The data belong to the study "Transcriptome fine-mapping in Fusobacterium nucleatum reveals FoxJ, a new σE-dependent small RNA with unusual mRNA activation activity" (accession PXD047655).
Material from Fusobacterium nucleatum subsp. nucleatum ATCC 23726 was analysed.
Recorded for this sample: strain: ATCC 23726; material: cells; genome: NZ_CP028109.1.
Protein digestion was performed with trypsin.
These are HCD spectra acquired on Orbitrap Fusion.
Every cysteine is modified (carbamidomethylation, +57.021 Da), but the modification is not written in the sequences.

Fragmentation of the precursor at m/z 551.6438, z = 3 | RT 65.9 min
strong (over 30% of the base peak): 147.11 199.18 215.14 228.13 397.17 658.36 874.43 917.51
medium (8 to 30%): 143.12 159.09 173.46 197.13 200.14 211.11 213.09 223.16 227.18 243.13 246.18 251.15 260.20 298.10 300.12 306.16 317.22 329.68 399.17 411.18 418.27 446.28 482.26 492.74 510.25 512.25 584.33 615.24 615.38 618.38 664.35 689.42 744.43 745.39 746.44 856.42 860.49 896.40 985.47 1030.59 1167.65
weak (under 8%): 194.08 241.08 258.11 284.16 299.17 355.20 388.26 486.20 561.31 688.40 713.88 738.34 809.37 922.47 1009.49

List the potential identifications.
IIVCHLGNGASITAVK
Probability correct: 0.99

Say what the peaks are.
199.18 a2 | 917.51 y10 | 397.17 VCH internal | 147.11 y1 | 745.39 b15-NH3++ | 418.27 y4 | 1030.59 y11 | 584.33 y12++ | 227.18 b2 | 246.18 y2 | 317.22 y3 | 510.25 IVCH internal | 618.38 y6 | 746.44 y8 | 1167.65 y12 | 689.42 y7 | 411.18 CHL internal | 664.35 y13++ | 860.49 y9 | 713.88 y14++
Apparently also in the isolation window: VQESPDWLK, charge 2, m/z 551.28; its peaks: 228.13 b2 | 260.20 y2 | 446.28 y3 | 561.31 y4 | 658.36 y5 | 874.43 y7